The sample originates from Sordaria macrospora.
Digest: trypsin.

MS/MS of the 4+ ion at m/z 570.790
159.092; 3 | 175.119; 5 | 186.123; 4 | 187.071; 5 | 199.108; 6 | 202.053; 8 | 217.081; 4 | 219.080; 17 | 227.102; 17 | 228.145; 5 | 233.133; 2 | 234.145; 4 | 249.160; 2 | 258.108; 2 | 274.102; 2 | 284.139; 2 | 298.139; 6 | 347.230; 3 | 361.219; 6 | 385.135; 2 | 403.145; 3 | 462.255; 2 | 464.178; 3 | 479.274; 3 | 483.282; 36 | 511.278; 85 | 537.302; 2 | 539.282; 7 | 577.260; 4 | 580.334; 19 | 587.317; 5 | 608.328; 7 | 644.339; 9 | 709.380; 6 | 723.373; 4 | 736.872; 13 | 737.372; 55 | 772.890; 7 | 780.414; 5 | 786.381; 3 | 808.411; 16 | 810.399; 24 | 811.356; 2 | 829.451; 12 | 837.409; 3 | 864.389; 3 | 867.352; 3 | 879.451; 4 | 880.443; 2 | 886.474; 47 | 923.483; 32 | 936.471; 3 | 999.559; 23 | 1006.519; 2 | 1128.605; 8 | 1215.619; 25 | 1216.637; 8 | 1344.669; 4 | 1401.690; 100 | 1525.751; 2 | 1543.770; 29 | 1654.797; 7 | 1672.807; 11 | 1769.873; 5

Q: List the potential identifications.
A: RAPWPEAAGESELGKGGPESVR - 0.99

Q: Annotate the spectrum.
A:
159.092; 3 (imm(W)) | 175.119; 5 (y1) | 186.123; 4 (internal-GK) | 187.071; 5 (internal-GE) | 199.108; 6 (internal-PE-CO) | 202.053; 8 (?) | 217.081; 4 (internal-ES) | 219.080; 17 (?) | 227.102; 17 (internal-PE) | 228.145; 5 (b2) | 233.133; 2 (?) | 234.145; 4 (?) | 249.160; 2 (?) | 258.108; 2 (internal-AGE) | 274.102; 2 (internal-GES) | 284.139; 2 (internal-PW) | 298.139; 6 (internal-PEA) | 347.230; 3 (?) | 361.219; 6 (y3) | 385.135; 2 (?) | 403.145; 3 (internal-GESE) | 462.255; 2 (?) | 464.178; 3 (?) | 479.274; 3 (?) | 483.282; 36 (a4) | 511.278; 85 (b4) | 537.302; 2 (?) | 539.282; 7 (?) | 577.260; 4 (?) | 580.334; 19 (a5) | 587.317; 5 (y5) | 608.328; 7 (b5) | 644.339; 9 (y6) | 709.380; 6 (a6) | 723.373; 4 (?) | 736.872; 13 (y15++) | 737.372; 55 (b6) | 772.890; 7 (?) | 780.414; 5 (a7) | 786.381; 3 (?) | 808.411; 16 (b7) | 810.399; 24 (b16-NH3++) | 811.356; 2 (?) | 829.451; 12 (y8) | 837.409; 3 (?) | 864.389; 3 (?) | 867.352; 3 (?) | 879.451; 4 (b8) | 880.443; 2 (?) | 886.474; 47 (y9) | 923.483; 32 (?) | 936.471; 3 (b9) | 999.559; 23 (y10) | 1006.519; 2 (?) | 1128.605; 8 (y11) | 1215.619; 25 (y12) | 1216.637; 8 (?) | 1344.669; 4 (y13) | 1401.690; 100 (y14) | 1525.751; 2 (y16-H2O) | 1543.770; 29 (y16) | 1654.797; 7 (y17-H2O) | 1672.807; 11 (y17) | 1769.873; 5 (y18)

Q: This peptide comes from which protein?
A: glutamine--tRNA ligase (SMACR_03036, A0A8S8ZTZ8), residues 595 to 616.